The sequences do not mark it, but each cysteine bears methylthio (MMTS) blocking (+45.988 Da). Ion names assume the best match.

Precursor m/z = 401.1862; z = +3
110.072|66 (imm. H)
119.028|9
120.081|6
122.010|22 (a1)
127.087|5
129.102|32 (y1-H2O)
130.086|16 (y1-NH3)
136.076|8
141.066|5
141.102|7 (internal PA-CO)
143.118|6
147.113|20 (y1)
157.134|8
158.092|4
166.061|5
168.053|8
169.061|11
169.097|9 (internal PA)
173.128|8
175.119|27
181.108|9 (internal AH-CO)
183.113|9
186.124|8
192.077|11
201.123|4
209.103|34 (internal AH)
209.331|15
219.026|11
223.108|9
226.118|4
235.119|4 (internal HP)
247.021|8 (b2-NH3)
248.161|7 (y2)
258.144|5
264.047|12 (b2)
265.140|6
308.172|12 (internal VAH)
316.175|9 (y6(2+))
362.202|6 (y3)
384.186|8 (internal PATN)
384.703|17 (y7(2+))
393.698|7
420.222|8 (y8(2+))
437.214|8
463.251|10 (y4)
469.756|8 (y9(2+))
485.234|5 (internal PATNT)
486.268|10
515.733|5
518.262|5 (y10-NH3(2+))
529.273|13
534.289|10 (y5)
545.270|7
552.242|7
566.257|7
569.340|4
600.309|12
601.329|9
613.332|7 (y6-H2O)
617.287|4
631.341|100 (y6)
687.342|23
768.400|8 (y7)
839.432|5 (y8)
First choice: CNVAHPATNTK (high, 99%)
Theoretical neutral mass: 1200.5380 Da
Matched intensity: 60%
Cleavages seen: 9 of 10
Measured neutral mass: 1200.537 Da
Termini: one end was not made by the enzyme
Order not fixed by the main ion series: C1-N2

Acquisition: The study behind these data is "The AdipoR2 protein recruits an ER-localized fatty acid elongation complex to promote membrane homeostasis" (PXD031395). The study's record names Caenorhabditis elegans and Homo sapiens. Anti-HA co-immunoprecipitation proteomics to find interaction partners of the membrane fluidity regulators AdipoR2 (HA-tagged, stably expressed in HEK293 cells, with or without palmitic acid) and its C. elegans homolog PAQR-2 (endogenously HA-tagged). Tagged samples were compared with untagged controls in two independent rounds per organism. Sample details: strain: HEK293; material: cells; genotype: HA::AdipoR2 stable expression; extract: anti-HA immunoprecipitate; method: Q Exactive HF, HCD. Peptides were produced with trypsin as the protease. Fragmentation = HCD.